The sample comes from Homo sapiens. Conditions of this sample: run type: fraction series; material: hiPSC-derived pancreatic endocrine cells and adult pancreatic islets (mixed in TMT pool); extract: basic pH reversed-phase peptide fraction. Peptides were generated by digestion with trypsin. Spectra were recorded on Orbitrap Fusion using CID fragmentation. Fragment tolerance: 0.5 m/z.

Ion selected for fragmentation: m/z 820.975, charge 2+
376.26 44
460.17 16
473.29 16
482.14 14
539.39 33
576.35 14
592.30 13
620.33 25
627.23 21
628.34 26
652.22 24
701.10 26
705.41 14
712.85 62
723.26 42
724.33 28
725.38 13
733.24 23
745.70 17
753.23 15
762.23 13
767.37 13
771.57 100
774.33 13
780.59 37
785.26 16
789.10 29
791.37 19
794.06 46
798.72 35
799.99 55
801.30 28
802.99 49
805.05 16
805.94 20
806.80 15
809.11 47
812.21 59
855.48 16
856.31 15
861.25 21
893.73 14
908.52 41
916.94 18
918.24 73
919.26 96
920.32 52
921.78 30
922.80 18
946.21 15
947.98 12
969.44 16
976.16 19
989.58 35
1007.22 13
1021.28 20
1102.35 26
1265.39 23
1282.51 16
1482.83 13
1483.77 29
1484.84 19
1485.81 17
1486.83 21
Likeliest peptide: (tmt)-ENFLQQLYK(tmt)
Probability correct: 99%
Molecular formula: C71[13C]8H123N15[15N]2O20 | Share of listed intensity explained: 18% | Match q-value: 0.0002 | From protein: AT-rich interactive domain-containing protein 4B (ARID4B, Q4LE39) | Species: Homo sapiens | Observed mass: 1639.935 Da
Labelled peaks: 376.26 -> y1; 473.29 -> b2; 539.39 -> y2; 592.30 -> a3; 620.33 -> b3; 705.41 -> a4; 780.59 -> y4; 812.21 -> parent-H2O++; 908.52 -> y5; 989.58 -> b6